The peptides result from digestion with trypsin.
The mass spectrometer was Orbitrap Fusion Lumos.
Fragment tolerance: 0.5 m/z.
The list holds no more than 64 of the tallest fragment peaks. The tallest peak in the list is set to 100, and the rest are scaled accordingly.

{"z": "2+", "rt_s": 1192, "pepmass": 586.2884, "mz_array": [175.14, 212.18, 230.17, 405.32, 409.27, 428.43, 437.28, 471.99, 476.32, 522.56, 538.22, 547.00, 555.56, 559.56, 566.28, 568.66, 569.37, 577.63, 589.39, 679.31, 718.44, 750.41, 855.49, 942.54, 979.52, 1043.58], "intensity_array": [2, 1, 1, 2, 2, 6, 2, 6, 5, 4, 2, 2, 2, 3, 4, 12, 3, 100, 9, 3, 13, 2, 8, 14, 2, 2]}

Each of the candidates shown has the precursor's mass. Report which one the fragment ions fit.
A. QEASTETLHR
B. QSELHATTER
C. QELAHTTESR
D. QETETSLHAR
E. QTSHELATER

Pick E, QTSHELATER.

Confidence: 0.99
Assignments:
175.14,y1
405.32,y3
476.32,y4
589.39,y5
718.44,y6
855.49,y7
428.43,y7²⁺
942.54,y8
471.99,y8²⁺
1043.58,y9
522.56,y9²⁺
230.17,b2
212.18,b2-H2O
437.28,b4-NH3
566.28,b5-NH3
679.31,b6-NH3
750.41,b7-NH3
979.52,b9-H2O
577.63,precursor-H2O²⁺